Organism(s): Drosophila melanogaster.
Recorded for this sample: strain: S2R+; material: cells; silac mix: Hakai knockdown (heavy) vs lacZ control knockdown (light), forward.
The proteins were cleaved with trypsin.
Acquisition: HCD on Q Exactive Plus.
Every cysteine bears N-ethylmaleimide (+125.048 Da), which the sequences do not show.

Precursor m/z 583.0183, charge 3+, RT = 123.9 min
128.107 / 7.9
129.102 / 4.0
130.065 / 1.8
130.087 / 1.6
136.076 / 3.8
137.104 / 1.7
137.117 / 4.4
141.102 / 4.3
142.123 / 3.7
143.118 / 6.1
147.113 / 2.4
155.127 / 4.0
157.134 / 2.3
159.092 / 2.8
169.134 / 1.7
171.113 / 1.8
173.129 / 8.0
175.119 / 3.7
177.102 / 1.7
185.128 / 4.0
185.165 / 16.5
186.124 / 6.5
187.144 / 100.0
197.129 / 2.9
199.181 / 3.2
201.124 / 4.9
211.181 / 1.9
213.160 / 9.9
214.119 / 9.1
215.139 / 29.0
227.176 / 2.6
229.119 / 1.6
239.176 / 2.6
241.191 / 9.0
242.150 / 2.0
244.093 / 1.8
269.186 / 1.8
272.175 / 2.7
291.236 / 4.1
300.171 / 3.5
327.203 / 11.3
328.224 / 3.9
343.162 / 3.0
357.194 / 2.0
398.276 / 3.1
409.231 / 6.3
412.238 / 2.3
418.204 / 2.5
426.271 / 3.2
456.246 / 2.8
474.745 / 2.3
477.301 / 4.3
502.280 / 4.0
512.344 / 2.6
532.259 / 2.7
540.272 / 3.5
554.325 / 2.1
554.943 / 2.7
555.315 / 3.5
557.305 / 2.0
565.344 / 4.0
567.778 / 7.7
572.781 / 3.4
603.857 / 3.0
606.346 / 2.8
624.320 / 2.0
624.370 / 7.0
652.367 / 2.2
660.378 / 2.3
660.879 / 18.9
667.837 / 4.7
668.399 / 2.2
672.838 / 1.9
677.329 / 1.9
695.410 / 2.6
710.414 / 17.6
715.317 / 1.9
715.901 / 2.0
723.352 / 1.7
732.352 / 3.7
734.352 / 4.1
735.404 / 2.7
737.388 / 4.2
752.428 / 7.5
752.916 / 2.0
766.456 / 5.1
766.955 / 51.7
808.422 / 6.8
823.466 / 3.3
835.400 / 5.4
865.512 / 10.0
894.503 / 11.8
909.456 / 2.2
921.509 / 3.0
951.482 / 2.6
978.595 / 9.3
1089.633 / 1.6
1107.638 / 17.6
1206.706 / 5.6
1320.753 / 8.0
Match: TILVNVELIQFGEK(+8)K(+8)
P(correct): 99%
Precursor mass error: +3.9 ppm | Share of listed intensity explained: 64% | Protein's organism: Drosophila melanogaster | Neutral mass: 1746.033 Da | Residues the ladder does not order: T1-I2, G12-E13
Peak identities:
* 155.127 = y1 +K(+8)
* 291.236 = y2 +K(+8)
* 477.301 = y4 +GE
* 624.370 = y5 +F
* 752.428 = y6 +Q
* 865.512 = y7 +I
* 978.595 = y8 +L
* 1107.638 = y9 +E
* 554.325 = y9(2+)
* 1206.706 = y10 +V
* 603.857 = y10(2+)
* 1320.753 = y11 +N
* 660.879 = y11(2+)
* 710.414 = y12(2+) +V
* 766.955 = y13(2+) +L
* 215.139 = b2 +TI
* 328.224 = b3 +L
* 137.117 = y1-18
* 735.404 = y6-17
* 1089.633 = y9-18
* 652.367 = y11-17(2+)
* 197.129 = b2-18
* 187.144 = a2
* 185.165 = internal LV-28
* 186.124 = internal VN-28
* 199.181 = internal IL-28
* 201.124 = internal VE-28
* 213.160 = internal LV
* 214.119 = internal VN
* 227.176 = internal IL
* 229.119 = internal VE
* 242.150 = internal IQ
* 327.203 = internal LVN
* 343.162 = internal NVE
* 426.271 = internal LVNV
* 456.246 = internal NVEL